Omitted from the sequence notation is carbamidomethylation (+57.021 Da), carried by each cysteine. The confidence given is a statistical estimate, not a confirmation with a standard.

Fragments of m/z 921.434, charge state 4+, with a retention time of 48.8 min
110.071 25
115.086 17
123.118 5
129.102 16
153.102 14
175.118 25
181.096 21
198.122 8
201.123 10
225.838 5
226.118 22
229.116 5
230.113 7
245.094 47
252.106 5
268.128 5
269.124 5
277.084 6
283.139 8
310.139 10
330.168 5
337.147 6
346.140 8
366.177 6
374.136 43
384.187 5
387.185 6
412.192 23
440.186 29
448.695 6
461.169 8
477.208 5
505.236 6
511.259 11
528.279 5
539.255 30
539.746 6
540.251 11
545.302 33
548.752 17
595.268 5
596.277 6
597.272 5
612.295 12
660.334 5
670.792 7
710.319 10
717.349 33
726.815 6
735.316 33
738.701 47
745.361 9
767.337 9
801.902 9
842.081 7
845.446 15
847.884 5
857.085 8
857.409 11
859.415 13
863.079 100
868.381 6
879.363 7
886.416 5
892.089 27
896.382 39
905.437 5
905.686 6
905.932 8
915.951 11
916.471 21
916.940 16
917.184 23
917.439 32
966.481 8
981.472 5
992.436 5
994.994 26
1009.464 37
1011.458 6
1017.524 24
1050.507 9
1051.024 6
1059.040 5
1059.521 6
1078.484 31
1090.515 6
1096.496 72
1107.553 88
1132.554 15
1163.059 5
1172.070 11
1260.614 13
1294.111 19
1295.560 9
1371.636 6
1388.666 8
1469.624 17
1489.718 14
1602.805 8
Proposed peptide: TSNHVGNGEISPM[Oxidation]EPQGTLDITQQDTAKGDQLER (99%)
Modified residues: oxidation on M13 | Monoisotopic mass: 3681.7177 Da | Bonds covered: 27 of 33 | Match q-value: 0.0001 | Protein: AT-rich interactive domain-containing protein 2 (ARID2, Q68CP9) | Protein positions: 1381-1414 | Species: Homo sapiens | Precursor neutral mass: 3681.707 Da | Order not fixed by the main ion series: T1-H4, P15-Q16, Q31-E33
Annotated peaks: y23^3 863.079 | y20^2 1107.553 | b11 1096.496 | internal PM[Oxidation] 245.094 | y20^3 738.701 | internal PM[Oxidation]E 374.136 | b9 896.382 | b10 1009.464 | y4 545.302 | y6 717.349 | b14^2 735.316 | precursor-NH3^4 M+1 917.439 | b11-H2O 1078.484 | b5 539.255 | b4 440.186 | y24^3 892.089 | y18^2 994.994 | y1 175.118 | imm H 110.071 | y9 1017.524 | precursor-NH3^4 917.184 | a4 412.192 | internal PQ 226.118 | y8 916.471 | y23^2 1294.111 | b14 1469.624 | b11^2 548.752 | precursor-H2O^4 916.940 | y10 1132.554 | y7 845.446 | y13 1489.718 | y11 1260.614 | y15^2 859.415 | internal PQGTLD 612.295 | a5 511.259 | y21^2 1172.070 | y16^2 915.951 | b7 710.319 | internal IS 201.123 | y14^2 801.902 | y19-NH3^2 1050.507 | y13^2 745.361 | b8 767.337 | y12 1388.666 | y17^2 966.481 | internal SPM[Oxidation]E 461.169 | internal PQ-CO 198.122 | y14 1602.805 | precursor-CH4SO^4 M+2 905.932 | internal PQG 283.139 | b13^2 670.792 | internal TQ 230.113 | b9-NH3 879.363 | internal M[Oxidation]E 277.084 | precursor-CH4SO^4 M+1 905.686 | a9 868.381 | b6 596.277 | b11-H2O^2 539.746 | b9^2 448.695 | internal GEIS 387.185 | b10^2 505.236 | y12-NH3 1371.636 | internal LD 229.116 | a10 981.472 | y21-H2O^2 1163.059 | y5 660.334 | internal PQGT 384.187 | b10-NH3 992.436 | b12^2 597.272 | y4-NH3 528.279 | precursor-CH4SO^4 905.437 | internal NH 252.106

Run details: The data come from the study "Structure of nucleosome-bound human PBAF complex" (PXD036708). The specimen is from Homo sapiens. The proteins were cleaved with trypsin. How were the spectra acquired? On Q Exactive, using HCD.